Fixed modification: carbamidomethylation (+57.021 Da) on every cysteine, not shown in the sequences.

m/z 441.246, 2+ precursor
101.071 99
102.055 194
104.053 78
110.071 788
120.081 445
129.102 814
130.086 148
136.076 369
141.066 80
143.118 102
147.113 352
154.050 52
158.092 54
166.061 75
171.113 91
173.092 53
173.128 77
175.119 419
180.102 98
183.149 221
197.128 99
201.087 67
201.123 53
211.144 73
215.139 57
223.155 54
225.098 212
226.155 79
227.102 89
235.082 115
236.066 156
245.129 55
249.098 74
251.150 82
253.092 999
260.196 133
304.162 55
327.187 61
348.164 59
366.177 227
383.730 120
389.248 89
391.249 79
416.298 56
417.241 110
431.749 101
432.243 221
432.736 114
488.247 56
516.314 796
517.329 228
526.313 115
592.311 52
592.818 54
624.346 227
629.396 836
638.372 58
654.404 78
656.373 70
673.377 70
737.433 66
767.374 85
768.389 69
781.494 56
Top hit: DHIVLER [almost certain, 99%]
Chemical formula: C38H64N12O12
Intensity explained: 49%
Backbone bonds with an ion: 6 of 6
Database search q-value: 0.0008
Observed mass: 880.477 Da
Order not shown by the fragments: none
Matched peaks: b2 (253.09); y5 (629.40); y4 (516.31); imm(H) (110.07); y1 (175.12); b3 (366.18); precursor-H2O++ (432.24); a2 (225.10); imm(E) (102.06); y6++ (383.73); b2-H2O (235.08); precursor-NH3++ (432.74); y3 (417.24); internal-HI (251.15); b3-H2O (348.16); y2 (304.16); y1-NH3 (158.09); internal-HI-CO (223.16)

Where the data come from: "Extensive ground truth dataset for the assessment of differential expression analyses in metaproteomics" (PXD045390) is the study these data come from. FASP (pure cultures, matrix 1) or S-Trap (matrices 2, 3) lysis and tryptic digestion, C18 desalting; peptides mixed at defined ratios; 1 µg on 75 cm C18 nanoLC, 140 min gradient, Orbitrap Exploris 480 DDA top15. Cleaved with trypsin. Instrument: Orbitrap Exploris 480 (fragmentation by HCD).